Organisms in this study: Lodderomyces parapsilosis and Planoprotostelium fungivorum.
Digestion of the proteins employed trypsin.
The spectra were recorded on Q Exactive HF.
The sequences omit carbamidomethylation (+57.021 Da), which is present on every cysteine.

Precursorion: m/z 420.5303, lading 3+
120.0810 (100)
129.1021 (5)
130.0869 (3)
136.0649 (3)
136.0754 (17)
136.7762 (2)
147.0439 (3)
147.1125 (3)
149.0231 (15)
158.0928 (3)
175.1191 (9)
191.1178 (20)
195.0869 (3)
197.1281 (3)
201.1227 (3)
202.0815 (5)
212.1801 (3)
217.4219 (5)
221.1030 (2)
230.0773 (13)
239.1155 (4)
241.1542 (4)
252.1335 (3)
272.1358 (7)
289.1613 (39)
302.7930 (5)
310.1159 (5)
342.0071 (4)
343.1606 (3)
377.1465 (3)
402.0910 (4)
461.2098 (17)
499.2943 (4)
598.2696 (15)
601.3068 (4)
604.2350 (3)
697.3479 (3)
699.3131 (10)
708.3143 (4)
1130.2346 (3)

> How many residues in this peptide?
A total of 11 residues.

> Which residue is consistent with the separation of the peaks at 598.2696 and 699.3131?
Spacing 101.0435 -> threonine (T), residue mass 101.0477.

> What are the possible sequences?
AFNDLTHGDNR - 0.99

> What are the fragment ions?
175.1191 [y1+] | 289.1613 [y2+] | 461.2098 [y4+] | 598.2696 [y5+] | 699.3131 [y6+] | 158.0928 [y1-NH3+] | 272.1358 [y2-NH3+] | 191.1178 [a2+] | 195.0869 [internal-HG] | 202.0815 [internal-ND-CO] | 221.1030 [internal-TH-H2O] | 230.0773 [internal-ND] | 239.1155 [internal-TH] | 310.1159 [internal-HGD] | 343.1606 [internal-NDL] | 377.1465 [internal-FND] | 120.0810 [Imm-F]

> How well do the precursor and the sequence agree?
The m/z calculates to 420.5303, so the error is 0.0 ppm.

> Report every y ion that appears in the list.
y1, y2, y4, y5 and y6.